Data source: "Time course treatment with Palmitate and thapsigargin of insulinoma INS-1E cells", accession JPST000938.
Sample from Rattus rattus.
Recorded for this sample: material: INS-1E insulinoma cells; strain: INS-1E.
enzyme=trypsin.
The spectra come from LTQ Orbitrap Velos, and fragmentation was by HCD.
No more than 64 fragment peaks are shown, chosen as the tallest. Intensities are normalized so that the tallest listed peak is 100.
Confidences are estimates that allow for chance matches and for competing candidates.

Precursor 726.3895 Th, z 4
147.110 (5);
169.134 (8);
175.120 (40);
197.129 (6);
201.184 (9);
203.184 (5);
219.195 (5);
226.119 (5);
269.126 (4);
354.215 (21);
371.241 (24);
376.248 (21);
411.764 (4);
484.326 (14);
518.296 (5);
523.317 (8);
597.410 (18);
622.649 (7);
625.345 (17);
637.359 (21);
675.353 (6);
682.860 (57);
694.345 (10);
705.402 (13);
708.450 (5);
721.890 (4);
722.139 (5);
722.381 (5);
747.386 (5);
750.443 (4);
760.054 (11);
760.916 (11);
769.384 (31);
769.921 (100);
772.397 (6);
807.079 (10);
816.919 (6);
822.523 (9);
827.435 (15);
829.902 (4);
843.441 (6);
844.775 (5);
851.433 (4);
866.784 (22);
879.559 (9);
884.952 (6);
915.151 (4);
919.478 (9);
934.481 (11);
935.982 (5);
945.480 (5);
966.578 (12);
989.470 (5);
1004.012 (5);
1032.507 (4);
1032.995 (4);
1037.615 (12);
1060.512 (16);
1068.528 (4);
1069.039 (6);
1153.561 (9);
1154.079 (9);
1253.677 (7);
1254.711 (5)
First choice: [+304.2054]-AFNIERVDDERSEASGPQLLPVR (99%)
Chemical formula: C118[13C]7H204N37[15N]O41
Calculated mass: 2901.5251 Da
Precursor error: +1.3 ppm
Explained intensity: 80%
Cleavages seen: 17 of 22
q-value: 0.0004
From protein: NAD kinase 2, mitochondrial (Nadk2, Q1HCL7)
Residues: 234-256
Measured neutral mass: 2901.529 Da
Order not fixed by the main ion series: E5-R6, S12-E13, S15-G16, P17-Q18, P21-V22
Peaks accounted for: y14++ (769.92), b9++ (682.86), y1 (175.12), b18+++ (769.38), y3 (371.24), b1 (376.25), b3 (637.36), y3-NH3 (354.22), y5 (597.41), b8++ (625.35), y15++ (827.44), y4 (484.33), y13++ (705.40), y9 (966.58), y10 (1037.62), y17++ (934.48), y14-H2O++ (760.92), b16+++ (694.35), b19+++ (807.08), b18++ M+1 (1154.08), y7 (822.52), b18++ (1153.56), int PV-CO (169.13), b2 (523.32), y12 (1253.68), b13+++ (622.65), y19-NH3++ M+1 (1069.04), int PV (197.13), b11-NH3++ (816.92), y16++ (884.95), int PQ (226.12), b10++ (747.39), b6++ (518.30), b20+++ (844.78), parent-NH3++++ (722.14), parent-NH3++++ M+1 (722.38), y6-NH3 (708.45), parent-H2O++++ (721.89), b4 (750.44), b16-NH3++ (1032.51), b16-NH3++ M+1 (1033.00), y19-NH3++ (1068.53), y7++ (411.76)